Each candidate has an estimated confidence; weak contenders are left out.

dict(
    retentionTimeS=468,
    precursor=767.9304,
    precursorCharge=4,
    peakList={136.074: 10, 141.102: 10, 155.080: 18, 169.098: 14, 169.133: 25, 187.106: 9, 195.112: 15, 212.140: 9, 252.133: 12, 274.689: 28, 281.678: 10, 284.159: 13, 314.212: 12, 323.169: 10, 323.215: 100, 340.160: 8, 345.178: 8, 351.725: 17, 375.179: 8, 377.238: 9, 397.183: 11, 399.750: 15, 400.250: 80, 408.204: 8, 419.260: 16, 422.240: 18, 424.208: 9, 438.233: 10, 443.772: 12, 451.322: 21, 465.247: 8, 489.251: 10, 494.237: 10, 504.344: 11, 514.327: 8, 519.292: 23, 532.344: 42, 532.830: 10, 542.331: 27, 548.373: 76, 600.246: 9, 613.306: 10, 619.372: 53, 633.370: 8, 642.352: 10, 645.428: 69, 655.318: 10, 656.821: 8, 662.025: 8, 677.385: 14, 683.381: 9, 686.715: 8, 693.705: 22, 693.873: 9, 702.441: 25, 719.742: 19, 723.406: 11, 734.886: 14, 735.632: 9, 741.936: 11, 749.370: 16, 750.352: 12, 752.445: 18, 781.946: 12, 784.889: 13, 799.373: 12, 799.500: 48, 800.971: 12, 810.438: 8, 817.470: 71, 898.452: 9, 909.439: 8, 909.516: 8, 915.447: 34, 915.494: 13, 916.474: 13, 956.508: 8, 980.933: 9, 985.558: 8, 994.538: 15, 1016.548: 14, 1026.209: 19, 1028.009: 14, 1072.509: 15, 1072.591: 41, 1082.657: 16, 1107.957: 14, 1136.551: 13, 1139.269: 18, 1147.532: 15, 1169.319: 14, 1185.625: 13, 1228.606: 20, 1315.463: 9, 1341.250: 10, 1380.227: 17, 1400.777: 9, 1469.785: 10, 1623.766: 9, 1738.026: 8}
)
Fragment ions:
| m/z | ion |
|---|---|
| 323.22 | y3++ |
| 400.25 | y5++ |
| 548.37 | y2+ |
| 817.47 | b5+ |
| 645.43 | y3+ |
| 619.37 | b3+ |
| 799.50 | y5+ |
| 532.34 | b2+ |
| 1072.59 | b8+ |
| 274.69 | y2++ |
| 702.44 | y4+ |
| 519.29 | internal PPPQV |
| 451.32 | y1+ |
| 422.24 | internal PPQV |
| 752.45 | y12++ |
| 155.08 | internal GP |
| 351.73 | y4++ |
| 1082.66 | y8+ |
| 419.26 | b1+ |
| 195.11 | internal PP |
| 169.10 | internal PA |
| 284.16 | internal PVS |
| 800.97 | y13++ |
| 252.13 | internal GPP |
| 443.77 | y6++ |
| 397.18 | internal PNQG |
| 504.34 | a2+ |
| 141.10 | internal PA-CO |
| 438.23 | internal PVSPG |
| 323.17 | internal PPQ |
| 532.83 | y8-H2O++ |
| 494.24 | internal PNQGP |
| 187.11 | internal VS |
| 514.33 | b2-H2O+ |
| 340.16 | internal PNQ |
| 985.56 | b7+ |
Best candidate: [+304.2071]-NLSPTPASPNQGPPPQVPVSPGPPK[+304.2071] 99%
PTMs: a TMTpro tag on the N-terminus and a TMTpro tag on K25; Formula: C126[13C]14H224N32[15N]4O40; Theoretical neutral mass: 3067.6952 Da; Precursor error: -0.9 ppm; Share of listed intensity explained: 55%; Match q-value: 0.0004; Protein: Endoplasmic reticulum junction formation protein lunapark (LNPK, Q9C0E8); Location: 175-199; Species: Homo sapiens; Stretches of unproven order: P4-T5, P6-A7, P9-G12, P14-V17, P18-V19

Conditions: Species: Homo sapiens. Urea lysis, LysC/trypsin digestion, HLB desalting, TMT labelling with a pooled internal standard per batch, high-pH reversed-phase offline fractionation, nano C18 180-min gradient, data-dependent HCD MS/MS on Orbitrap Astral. Sample details: run type: fraction series; material: spinal cord tissue; extract: high-pH reversed-phase peptide fraction; fraction: 05. The peptides come from proteins digested with trypsin. Acquired on Orbitrap Astral with HCD.